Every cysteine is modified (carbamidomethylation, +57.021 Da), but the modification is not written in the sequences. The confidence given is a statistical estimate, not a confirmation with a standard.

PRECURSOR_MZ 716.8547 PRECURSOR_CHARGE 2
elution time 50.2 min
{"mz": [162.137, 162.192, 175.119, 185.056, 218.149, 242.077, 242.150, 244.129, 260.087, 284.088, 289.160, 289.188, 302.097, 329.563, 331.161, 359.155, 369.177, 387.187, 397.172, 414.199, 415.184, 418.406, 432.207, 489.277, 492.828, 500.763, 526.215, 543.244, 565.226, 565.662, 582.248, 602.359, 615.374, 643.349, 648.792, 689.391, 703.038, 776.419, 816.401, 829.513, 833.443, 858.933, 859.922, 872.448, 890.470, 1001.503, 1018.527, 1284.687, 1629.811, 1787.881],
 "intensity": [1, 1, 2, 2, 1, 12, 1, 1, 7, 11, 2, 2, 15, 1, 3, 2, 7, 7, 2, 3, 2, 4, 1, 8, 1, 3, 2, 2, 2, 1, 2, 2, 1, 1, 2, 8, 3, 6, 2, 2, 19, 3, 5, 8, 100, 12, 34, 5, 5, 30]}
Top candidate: EGDLQGGSSLSLNR (prob. 99%)
Modified residues: none; Elemental formula: C57H97N19O24; Theoretical neutral mass: 1431.6954 Da; Explained intensity: 70%; Bond coverage: 10 of 13; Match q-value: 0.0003; Stretches of unproven order: E1-D3, S11-L12
Peak annotations: 890.47 (y9) | 1018.53 (y10) | 833.44 (y8) | 302.10 (b3) | 1001.50 (y10-NH3) | 284.09 (b3-H2O) | 689.39 (y6) | 489.28 (y4) | 872.45 (y9-H2O) | 387.19 (a4) | 776.42 (y7) | 500.76 (y10-H2O²⁺) | 414.20 (internal GDLQ) | 415.18 (b4) | 602.36 (y5) | 175.12 (y1) | 289.16 (y2) | 582.25 (b6-H2O) | 397.17 (b4-H2O) | 543.24 (b5) | 526.22 (b5-NH3) | 242.15 (internal LQ)

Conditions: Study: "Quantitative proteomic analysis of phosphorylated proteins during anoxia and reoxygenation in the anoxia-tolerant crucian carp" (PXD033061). The sample was prepared from Carassius carassius. Sample details: material: brain; extract: phosphopeptides (TiO2 enrichment). Digested with trypsin. Mass spectrometer used: Q Exactive.